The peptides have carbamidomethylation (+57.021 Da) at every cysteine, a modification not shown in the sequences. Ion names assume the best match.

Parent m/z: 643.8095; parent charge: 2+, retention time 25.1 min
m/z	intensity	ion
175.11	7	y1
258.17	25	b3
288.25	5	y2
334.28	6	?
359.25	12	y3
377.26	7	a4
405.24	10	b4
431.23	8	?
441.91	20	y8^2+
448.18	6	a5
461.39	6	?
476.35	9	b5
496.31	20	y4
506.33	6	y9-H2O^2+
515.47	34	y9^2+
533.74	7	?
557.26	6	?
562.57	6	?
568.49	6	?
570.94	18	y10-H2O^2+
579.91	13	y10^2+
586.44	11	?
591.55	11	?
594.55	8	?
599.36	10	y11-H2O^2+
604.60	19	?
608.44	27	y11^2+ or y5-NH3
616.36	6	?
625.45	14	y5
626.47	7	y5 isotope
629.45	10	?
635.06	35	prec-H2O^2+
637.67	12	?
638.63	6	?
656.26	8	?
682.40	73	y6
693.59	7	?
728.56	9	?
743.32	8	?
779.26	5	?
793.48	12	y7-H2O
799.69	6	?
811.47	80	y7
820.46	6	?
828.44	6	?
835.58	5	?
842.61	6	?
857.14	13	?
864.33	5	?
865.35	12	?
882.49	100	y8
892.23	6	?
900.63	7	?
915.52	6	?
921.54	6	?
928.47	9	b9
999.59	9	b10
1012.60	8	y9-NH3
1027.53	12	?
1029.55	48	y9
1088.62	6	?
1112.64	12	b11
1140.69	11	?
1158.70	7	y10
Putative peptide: AGEFAEGEHALR
How sure: 0.99
Modifications: none
Elemental formula: C55H83N17O19
Precursor error: -0.5 ppm
Intensity explained: 70%
Cleavages seen: 10 of 11
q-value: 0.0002

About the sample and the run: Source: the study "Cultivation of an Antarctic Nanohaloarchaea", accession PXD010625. Experimental condition: run type: fraction series; organism: Candidatus Nanohaloarchaeum antarcticus with Halorubrum lacusprofundi (enrichment co-culture); material: cells (whole cell protein extract); extract: SDS-PAGE gel slice, in-gel trypsin digest; fraction: gel slice 52-95 kDa. Protein digestion was performed with trypsin. Mass spectrometer used: Orbitrap Fusion Lumos. Fragments were measured at unit resolution, so match them within 0.5 m/z.